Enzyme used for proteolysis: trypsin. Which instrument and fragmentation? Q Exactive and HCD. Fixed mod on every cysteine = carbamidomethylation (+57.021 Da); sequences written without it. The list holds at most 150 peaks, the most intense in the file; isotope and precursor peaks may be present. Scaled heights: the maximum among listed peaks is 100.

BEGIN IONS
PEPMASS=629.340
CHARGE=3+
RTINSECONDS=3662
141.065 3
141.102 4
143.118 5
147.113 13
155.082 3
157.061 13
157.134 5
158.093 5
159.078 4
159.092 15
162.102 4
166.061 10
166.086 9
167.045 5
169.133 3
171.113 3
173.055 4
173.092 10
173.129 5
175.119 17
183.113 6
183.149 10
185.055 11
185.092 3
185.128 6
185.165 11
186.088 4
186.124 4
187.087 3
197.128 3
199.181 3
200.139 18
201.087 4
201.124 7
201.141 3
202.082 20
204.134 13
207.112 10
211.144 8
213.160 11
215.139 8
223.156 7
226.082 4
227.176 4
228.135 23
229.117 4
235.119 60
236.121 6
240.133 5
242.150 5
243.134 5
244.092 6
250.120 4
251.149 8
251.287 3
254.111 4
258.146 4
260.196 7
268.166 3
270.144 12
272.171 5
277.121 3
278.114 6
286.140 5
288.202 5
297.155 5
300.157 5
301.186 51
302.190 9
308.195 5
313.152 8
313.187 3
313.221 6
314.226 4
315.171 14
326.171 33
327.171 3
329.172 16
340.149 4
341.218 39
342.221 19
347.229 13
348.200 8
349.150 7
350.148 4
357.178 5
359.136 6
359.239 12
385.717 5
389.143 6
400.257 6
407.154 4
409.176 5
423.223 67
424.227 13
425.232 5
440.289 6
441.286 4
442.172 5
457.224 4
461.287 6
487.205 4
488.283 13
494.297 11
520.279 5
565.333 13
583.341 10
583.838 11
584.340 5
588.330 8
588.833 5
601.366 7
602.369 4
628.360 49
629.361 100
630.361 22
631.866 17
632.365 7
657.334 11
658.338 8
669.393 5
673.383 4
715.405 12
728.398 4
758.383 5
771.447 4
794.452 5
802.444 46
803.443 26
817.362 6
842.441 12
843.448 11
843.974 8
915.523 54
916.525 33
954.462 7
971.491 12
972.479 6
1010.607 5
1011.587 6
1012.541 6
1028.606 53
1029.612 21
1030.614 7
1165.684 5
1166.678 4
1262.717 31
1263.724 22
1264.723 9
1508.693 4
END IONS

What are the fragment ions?
158.093 y1-NH3; 175.119 y1; 185.055 b2-NH3; 202.082 b2; 301.186 y5^2; 308.195 internal-PPL; 326.171 internal-PLD; 327.171 internal-PLD isotope; 348.200 internal-PHL; 350.148 internal-DPH; 357.178 internal-NIE; 359.239 y3; 423.223 internal-PPLD; 424.227 internal-PPLD isotope; 425.232 internal-PPLD 2nd isotope; 461.287 internal-PHLL; 488.283 y4; 520.279 internal-PPLDP; 583.341 y10^2; 583.838 y10^2 isotope; 584.340 y10^2 2nd isotope; 601.366 y5; 602.369 y5 isotope; 631.866 y11^2; 632.365 y11^2 isotope; 657.334 internal-PPLDPH; 658.338 internal-PPLDPH isotope; 715.405 y6; 794.452 y14^2; 802.444 y7; 803.443 y7 isotope; 915.523 y8; 916.525 y8 isotope; 954.462 b9-NH3; 971.491 b9; 1010.607 y9-H2O; 1011.587 y9-NH3; 1028.606 y9; 1029.612 y9 isotope; 1030.614 y9 2nd isotope; 1165.684 y10; 1166.678 y10 isotope; 1262.717 y11; 1263.724 y11 isotope; 1264.723 y11 2nd isotope

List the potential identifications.
SNPPLDPHLLSNIELAR, confident

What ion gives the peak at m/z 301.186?
m/z 301.186 is identified as y5^2, representing the last 5 residues (IELAR), charge 2+.

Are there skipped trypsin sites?
No missed cleavages.

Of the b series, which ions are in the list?
b2 and b9.